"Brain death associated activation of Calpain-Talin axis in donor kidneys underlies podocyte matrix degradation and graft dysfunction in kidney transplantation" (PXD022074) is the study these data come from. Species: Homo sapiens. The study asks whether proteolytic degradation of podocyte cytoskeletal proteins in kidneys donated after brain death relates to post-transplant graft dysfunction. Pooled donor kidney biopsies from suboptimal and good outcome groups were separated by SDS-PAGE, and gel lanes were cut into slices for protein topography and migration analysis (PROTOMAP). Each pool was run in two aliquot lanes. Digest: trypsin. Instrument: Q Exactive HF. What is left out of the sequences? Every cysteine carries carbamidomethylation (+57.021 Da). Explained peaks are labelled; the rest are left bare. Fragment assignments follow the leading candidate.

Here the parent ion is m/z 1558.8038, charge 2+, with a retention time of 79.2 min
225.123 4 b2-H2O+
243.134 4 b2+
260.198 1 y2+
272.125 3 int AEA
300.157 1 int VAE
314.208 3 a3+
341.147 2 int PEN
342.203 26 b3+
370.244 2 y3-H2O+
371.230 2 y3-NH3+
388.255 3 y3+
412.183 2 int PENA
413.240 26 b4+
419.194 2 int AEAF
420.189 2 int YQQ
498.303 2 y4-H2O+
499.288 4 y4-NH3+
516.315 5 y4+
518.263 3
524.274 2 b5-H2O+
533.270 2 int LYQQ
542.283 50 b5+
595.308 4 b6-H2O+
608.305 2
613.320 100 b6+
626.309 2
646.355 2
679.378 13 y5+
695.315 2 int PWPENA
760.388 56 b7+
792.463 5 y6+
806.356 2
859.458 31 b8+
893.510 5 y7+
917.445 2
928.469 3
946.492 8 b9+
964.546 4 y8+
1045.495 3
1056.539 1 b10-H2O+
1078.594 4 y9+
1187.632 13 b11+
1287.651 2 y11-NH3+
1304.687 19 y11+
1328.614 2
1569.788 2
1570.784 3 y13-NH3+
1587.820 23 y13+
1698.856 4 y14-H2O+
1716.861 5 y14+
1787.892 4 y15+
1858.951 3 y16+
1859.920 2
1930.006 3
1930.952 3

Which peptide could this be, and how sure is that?
[Acetyl]-SLVAEAFVSQIAAAEPWPENATLYQQLK
Certainty: firm

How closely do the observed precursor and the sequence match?
By calculation the m/z is 1558.8006, which means an error of +2.1 ppm.

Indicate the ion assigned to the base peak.
At m/z 613.320: b6+, corresponding to the first 6 residues (SLVAEA), charge 1+.

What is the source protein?
Metaxin-2 (MTX2, O75431), residues 2 to 29.